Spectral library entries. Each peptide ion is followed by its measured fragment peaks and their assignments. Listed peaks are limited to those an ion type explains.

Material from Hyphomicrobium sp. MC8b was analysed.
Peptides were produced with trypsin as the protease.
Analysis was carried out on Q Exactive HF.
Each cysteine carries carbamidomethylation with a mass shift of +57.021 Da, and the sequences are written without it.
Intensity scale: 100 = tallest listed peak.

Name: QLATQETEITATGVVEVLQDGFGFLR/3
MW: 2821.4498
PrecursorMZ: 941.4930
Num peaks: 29
201.123 17 int. VE-CO
213.159 9 int. VL
214.155 10 a2+
229.117 28 int. VE
242.149 15 b2+
288.202 12 y2+
313.185 9 b3+
328.186 10 int. VVE
397.208 12 b4-NH3+
435.269 11 y3+
492.292 26 y4+
639.359 9 y5+
654.306 11 b6-NH3+
696.381 100 y6+
811.406 42 y7+
883.416 14 b8-H2O+
901.422 20 b8+
922.442 15 y8-NH3+
939.468 68 y8+
996.494 13 b9-H2O+
1014.506 19 b9+
1052.552 63 y9+
1151.612 41 y10+
1262.647 10 y11-H2O+
1280.661 54 y11+
1282.642 10 y24-NH3++
1326.639 11 b13-H2O+
1379.735 40 y12+
1535.817 10 y14+
Reliability: firm, 99%